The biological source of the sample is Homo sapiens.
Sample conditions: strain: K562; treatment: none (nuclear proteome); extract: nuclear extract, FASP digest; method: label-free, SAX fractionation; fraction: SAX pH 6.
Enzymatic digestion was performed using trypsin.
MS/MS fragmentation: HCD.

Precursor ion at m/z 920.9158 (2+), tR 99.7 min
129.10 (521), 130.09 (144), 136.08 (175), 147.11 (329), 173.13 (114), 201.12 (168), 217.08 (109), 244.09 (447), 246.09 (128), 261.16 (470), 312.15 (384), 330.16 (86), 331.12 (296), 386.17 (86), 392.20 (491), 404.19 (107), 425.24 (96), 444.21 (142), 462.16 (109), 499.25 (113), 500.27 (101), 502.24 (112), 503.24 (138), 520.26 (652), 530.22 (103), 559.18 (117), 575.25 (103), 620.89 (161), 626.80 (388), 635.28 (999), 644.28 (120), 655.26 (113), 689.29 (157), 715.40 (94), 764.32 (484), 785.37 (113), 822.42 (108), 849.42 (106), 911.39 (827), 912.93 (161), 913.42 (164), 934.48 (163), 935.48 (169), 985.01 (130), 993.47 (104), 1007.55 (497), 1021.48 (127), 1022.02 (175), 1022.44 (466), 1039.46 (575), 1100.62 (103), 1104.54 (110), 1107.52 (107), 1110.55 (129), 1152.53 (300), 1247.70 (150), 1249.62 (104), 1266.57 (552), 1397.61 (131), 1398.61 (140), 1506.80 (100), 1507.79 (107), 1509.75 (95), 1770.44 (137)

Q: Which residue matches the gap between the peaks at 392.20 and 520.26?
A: Peak-to-peak difference 128.06; matches glutamine (Q), residue mass 128.06.

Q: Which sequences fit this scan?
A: ISENMNLQFEN(deam)QMNK (near certain)

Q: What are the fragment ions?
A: y1-H2O 129.10, y1-NH3 130.09, y1 147.11, a2 173.13, b2 201.12, internal-SE 217.08, internal-EN 244.09, internal-NM 246.09, y2 261.16, b3-H2O 312.15, b3 330.16, internal-SEN 331.12, y3 392.20, b4 444.21, internal-SENM 462.16, y4-H2O 502.24, y4 520.26, b5 575.25, y5 635.28, b6 689.29, y6 764.32, y7 911.39, y8 1039.46, y9 1152.53, y10 1266.57, y11 1397.61, y11 iso1 1398.61

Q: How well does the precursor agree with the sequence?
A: m/z calculated: 920.9138. Resulting error: +2.1 ppm.

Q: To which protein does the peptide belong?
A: Cell division cycle and apoptosis regulator protein 1 (CCAR1, Q8IX12), residues 1099 to 1113.

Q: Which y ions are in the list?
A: y1, y2, y3, y4, y5, y6, y7, y8, y9, y10 and y11.

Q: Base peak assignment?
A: That peak, m/z 635.28, is y5: the last 5 residues (NQMNK), charge 1+.